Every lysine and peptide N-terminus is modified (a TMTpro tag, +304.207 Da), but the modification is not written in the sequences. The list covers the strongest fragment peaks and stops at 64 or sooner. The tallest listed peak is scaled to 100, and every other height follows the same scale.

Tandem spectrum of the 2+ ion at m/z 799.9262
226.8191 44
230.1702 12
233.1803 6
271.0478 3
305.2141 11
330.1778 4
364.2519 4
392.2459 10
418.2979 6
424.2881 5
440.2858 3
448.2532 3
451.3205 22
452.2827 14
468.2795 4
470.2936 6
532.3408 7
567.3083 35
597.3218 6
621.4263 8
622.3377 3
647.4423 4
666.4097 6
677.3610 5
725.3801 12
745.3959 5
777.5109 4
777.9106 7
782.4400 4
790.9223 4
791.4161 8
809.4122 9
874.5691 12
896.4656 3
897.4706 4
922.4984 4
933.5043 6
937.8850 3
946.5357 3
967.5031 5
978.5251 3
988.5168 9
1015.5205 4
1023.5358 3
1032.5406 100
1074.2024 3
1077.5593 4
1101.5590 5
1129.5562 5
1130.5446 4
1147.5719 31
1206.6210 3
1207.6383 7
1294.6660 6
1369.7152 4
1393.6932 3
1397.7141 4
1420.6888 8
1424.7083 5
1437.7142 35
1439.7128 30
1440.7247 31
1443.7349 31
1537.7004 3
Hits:
* FN(deam)GANITQTTAR (confidence 99%)
PTMs: deamidation on N2
Molecular formula: C62[13C]7H112N18[15N]2O23
Calculated mass: 1597.8385 Da
Precursor error: -0.4 ppm
Bonds covered: 7 of 11
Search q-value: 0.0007
From protein: Type I restriction-modification system, S subunit (hsdS, Q6MH62)
Observed mass: 1597.838 Da
Order not shown by the fragments: G3-N5, T9-A11
Peaks accounted for: 305.2141 = intact tag | 330.1778 = y(3)-NH3 | 424.2881 = a(1) | 448.2532 = y(4) | 452.2827 = b(1) | 567.3083 = b(2) | 677.3610 = y(6) | 790.9223 = precursor-H2O(2+) | 791.4161 = precursor-NH3(2+) | 809.4122 = b(5) | 922.4984 = b(6) | 1015.5205 = y(10)-NH3 | 1023.5358 = b(7) | 1032.5406 = y(10) | 1129.5562 = y(11)-H2O | 1130.5446 = y(11)-NH3 | 1147.5719 = y(11) | 1424.7083 = b(11)

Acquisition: Digestion protease: trypsin. The mass spectrometer used for acquisition was Orbitrap Fusion Lumos.